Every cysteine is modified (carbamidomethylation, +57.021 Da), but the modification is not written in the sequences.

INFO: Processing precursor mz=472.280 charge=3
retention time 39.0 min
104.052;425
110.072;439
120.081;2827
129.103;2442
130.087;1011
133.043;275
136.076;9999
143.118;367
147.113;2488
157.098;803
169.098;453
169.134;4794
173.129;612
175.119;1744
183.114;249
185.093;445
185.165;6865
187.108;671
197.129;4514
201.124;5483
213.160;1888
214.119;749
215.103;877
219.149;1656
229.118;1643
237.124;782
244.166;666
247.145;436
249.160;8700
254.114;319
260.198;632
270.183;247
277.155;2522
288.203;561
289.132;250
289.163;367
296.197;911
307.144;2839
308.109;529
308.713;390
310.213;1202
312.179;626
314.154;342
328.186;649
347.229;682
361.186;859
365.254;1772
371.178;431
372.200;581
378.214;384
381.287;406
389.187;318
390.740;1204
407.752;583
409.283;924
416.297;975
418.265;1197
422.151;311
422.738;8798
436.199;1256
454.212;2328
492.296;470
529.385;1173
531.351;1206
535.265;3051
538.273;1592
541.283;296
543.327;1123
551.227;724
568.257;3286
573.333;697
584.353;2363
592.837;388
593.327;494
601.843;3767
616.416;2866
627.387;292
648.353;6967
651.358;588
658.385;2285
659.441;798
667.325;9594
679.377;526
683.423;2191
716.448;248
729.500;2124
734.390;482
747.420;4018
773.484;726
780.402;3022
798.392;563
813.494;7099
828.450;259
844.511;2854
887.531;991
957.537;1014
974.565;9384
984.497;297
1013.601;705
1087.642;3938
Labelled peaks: 974.565 (y9) | 185.165 (a2) | 201.124 (y4-NH3++) | 1087.642 (y10) | 601.843 (y11++) | 147.113 (y1) | 129.103 (y1-H2O) | 658.385 (y12++) | 213.160 (b2) | 531.351 (y5) | 418.265 (y4) | 957.537 (y9-NH3) | 130.087 (y1-NH3) | 887.531 (y8) | 659.441 (y6) | 773.484 (y7) | 347.229 (y3) | 328.186 (b3) | 260.198 (y2) | 593.327 (y11-NH3++) | 592.837 (y11-H2O++)
Call: VLDISNNKIASLK (confidence 0.99)
Mods: none
Elemental formula: C62H111N17O20
Calculated mass: 1413.8191 Da
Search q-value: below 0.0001
From protein: Protein phosphatase 1 regulatory subunit 7 (SMACR_04650, A0A8S8ZHM9)
Order taken from the database: none
Another precursor seems to contribute: VDLSILKR (2+, m/z 472.30): 175.119 (y1) | 215.103 (b2) | 416.297 (y3) | 529.385 (y4) | 616.416 (y5) | 729.500 (y6)

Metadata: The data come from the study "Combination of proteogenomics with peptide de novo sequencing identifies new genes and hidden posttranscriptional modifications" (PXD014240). Organism: Sordaria macrospora. The sample: strain: R19027 (wild type); genotype: wild type; genome: PRJNA391581; material: mycelium; time: 7 days; medium: BMM liquid medium; method: trypsin digestion, pH 8. Proteins were subjected to digestion with trypsin.